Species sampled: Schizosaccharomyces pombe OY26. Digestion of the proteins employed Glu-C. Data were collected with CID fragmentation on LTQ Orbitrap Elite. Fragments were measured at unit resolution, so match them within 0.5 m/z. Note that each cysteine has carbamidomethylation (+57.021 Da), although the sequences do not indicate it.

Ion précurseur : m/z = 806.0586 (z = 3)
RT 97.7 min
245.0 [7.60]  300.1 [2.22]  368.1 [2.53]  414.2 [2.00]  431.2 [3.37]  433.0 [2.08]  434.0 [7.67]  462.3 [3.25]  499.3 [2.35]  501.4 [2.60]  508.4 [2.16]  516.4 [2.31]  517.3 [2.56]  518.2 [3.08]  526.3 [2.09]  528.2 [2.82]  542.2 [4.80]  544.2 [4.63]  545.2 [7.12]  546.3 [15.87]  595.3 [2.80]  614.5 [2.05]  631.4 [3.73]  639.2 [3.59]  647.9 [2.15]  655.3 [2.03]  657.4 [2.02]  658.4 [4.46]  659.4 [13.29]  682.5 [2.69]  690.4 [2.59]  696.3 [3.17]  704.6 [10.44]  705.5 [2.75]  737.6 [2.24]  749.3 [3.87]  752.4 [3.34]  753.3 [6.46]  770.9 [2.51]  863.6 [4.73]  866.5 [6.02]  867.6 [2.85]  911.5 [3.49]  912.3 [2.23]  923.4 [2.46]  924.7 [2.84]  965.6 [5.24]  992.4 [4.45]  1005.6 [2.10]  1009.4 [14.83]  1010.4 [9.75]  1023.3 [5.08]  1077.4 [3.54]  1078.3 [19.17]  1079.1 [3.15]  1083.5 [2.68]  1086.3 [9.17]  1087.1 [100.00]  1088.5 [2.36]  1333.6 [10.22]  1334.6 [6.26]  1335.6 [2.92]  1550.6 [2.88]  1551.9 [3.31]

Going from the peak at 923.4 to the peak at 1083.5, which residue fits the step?
Taking the difference yields 160.1, in agreement with cysteine (C) with carbamidomethylation, residue mass 160.0.

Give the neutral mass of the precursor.
2415.154 Da. Working: subtract the proton mass 1.00728 from the m/z, then multiply by 3.

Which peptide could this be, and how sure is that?
NGKPVVSAIGCPNLPYDFNQPE
Assignment confidence: 99%

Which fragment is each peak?
* 300.1 = b3
* 462.3 = b10++
* 542.2 = b11++
* 595.3 = b6
* 647.9 = b13++
* 682.5 = b7
* 704.6 = b14++
* 749.3 = y6
* 753.3 = b8
* 866.5 = b9
* 867.6 = b9 isotope
* 923.4 = b10
* 965.6 = b18++
* 992.4 = y8-NH3
* 1009.4 = y8
* 1010.4 = y8 isotope
* 1078.3 = b20-NH3++
* 1083.5 = b11
* 1086.3 = b20++
* 1333.6 = y11
* 1334.6 = y11 isotope
* 1550.6 = y13

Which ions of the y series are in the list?
y6, y8, y11 and y13.

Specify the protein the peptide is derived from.
3'(2'),5'-bisphosphate nucleotidase (tol1, O94505), residues 159 to 180.

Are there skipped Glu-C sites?
None were missed.